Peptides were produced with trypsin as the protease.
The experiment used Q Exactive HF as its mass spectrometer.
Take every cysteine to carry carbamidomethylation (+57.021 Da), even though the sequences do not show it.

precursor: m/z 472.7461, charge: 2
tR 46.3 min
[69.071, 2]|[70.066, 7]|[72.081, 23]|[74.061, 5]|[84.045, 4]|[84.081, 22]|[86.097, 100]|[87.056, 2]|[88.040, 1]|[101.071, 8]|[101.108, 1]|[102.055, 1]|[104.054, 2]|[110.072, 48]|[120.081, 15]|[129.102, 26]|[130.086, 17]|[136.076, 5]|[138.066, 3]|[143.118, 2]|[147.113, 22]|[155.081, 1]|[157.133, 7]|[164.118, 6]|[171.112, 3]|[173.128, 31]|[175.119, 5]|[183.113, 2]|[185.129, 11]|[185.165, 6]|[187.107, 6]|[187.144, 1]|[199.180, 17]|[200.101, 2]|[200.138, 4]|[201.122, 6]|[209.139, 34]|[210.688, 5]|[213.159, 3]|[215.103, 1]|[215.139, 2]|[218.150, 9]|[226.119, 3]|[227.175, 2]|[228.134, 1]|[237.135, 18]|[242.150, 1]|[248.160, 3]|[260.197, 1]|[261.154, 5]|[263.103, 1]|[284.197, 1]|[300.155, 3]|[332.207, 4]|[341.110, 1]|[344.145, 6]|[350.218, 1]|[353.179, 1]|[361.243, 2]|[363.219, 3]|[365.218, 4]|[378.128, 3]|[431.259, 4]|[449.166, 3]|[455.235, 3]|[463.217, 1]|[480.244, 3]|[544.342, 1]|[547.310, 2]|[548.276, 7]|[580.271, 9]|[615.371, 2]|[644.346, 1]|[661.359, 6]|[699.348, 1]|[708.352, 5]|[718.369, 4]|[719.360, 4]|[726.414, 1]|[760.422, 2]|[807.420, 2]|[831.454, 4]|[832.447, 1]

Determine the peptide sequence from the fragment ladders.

Precursor record: m/z 472.7461 | charge 2+ | neutral mass 943.478 Da.

y series, read from the C-terminus, beginning at water plus a proton (19.018):
y1 147.113: +128.095 = K
y2 218.150: +71.037 = A
y3 365.218: +147.068 = F
y4 480.244: +115.026 = D
y6 708.352: +228.108 = possibly D + L/I, or E + V, or M + P
y7 807.420: +99.068 = V
What is left from the last y ion to MH+: 137.06 = H

The b-ion series, read from the N-terminus, with a start of 1.007 (one proton):
b2 237.135: +236.128 = possibly H + V
b3 350.218: +113.083 = L/I
b5 580.271: +230.053 = possibly D + D
(MH+ - H2O) less the final b ion: 346.20 = a gap of unknown composition

From b 350.218, y 480.244 and the neutral mass: 115.03 = D

Sequence matched: HVLDDFAK (theoretical mass 943.476 Da). The steps do not tell L from I, so the letters chosen there are not shown by the ladders.

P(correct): 0.99
Peaks accounted for:
m/z 72.081: Imm-V
m/z 84.081: Imm-K-NH3
m/z 86.097: Imm-L/I
m/z 88.040: Imm-D
m/z 101.108: Imm-K
m/z 110.072: Imm-H
m/z 120.081: Imm-F
m/z 129.102: y_1-H2O
m/z 130.086: y_1-NH3
m/z 147.113: y_1
m/z 185.165: internal VL-CO
m/z 200.138: y_2-H2O
m/z 201.122: y_2-NH3
m/z 209.139: a_2
m/z 213.159: internal VL
m/z 218.150: y_2
m/z 237.135: b_2
m/z 263.103: internal DF
m/z 332.207: b_3-H2O
m/z 344.145: internal LDD
m/z 350.218: b_3
m/z 365.218: y_3
m/z 378.128: internal DDF
m/z 449.166: internal DDFA
m/z 463.217: y_4-NH3
m/z 480.244: y_4
m/z 580.271: b_5
m/z 708.352: y_6
m/z 807.420: y_7